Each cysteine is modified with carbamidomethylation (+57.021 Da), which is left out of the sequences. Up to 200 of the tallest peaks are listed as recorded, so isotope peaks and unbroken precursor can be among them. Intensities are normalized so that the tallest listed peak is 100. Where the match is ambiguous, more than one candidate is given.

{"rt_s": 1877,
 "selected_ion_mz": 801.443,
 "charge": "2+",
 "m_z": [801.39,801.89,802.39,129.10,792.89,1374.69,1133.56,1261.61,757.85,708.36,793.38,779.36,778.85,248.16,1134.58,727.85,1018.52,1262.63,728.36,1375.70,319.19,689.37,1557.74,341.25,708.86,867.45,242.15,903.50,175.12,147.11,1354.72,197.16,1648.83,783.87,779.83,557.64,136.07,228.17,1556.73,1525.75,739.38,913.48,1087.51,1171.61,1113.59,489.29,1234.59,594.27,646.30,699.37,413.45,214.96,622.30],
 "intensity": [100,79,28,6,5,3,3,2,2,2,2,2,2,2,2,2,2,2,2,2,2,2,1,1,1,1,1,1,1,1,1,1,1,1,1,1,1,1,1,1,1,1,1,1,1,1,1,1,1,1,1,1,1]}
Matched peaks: y1-H2O (129.10), y1 (147.11), b2 (228.17), internal-GLA (242.15), y2 (248.16), y3 (319.19), b3 (341.25), y5 (489.29), y12-H2O^2 (622.30), y7 (689.37), b6 (699.37), y9 (903.50), b8 (913.48), y10 (1018.52), b10 (1113.59), y11 (1133.56), y12 (1261.61), b13 (1354.72), y13 (1374.69), y13 iso1 (1375.70)
Top candidate: KVIQDDLTAEGLATK (confidence 99%)
Modifications: none
Molecular formula: C69H120N18O25
Calculated monoisotopic mass: 1600.8672 Da
Share of listed intensity explained: 12%
Bonds covered: 10 of 14
Protein: Leucine--tRNA ligase (lars-1, Q09996)
Residues: 493-507
Observed mass: 1600.871 Da

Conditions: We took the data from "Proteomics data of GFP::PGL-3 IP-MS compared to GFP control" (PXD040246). The sample was prepared from Caenorhabditis elegans. The sample: material: embryos; treatment: heat stress (26 °C); extract: GFP-Trap immunoprecipitation. Proteins were proteolysed with trypsin. Measured on Orbitrap Exploris 480 (HCD).